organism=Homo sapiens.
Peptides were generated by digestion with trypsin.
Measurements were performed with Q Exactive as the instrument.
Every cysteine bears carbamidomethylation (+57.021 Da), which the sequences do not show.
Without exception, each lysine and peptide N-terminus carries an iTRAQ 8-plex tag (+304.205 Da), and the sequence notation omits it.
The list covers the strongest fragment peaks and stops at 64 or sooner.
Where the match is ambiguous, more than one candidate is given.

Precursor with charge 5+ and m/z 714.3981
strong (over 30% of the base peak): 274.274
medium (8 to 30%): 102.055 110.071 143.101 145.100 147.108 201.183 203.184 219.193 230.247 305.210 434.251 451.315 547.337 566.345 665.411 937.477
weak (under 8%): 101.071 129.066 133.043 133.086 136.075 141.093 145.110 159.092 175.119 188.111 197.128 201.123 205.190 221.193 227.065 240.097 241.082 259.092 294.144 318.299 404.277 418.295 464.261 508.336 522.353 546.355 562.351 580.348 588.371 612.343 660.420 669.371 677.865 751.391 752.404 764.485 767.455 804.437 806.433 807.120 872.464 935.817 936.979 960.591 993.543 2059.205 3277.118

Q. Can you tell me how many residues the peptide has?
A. 22 residues.

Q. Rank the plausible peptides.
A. ELINNELSHFLEEIKEQEVVDK (prob. 99%)

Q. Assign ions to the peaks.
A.
451.315 y1
566.345 y2
665.411 y3
764.485 y4
434.251 b1
547.337 b2
660.420 b3
677.865 b9²⁺
751.391 b10²⁺
872.464 b12²⁺
936.979 b13²⁺
993.543 b14²⁺
101.071 imm Q
102.055 imm E
110.071 imm H
305.210 cleaved tag
937.477 b13²⁺ iso1

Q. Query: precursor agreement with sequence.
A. From the calculated m/z, 714.3993, an error of -1.6 ppm follows.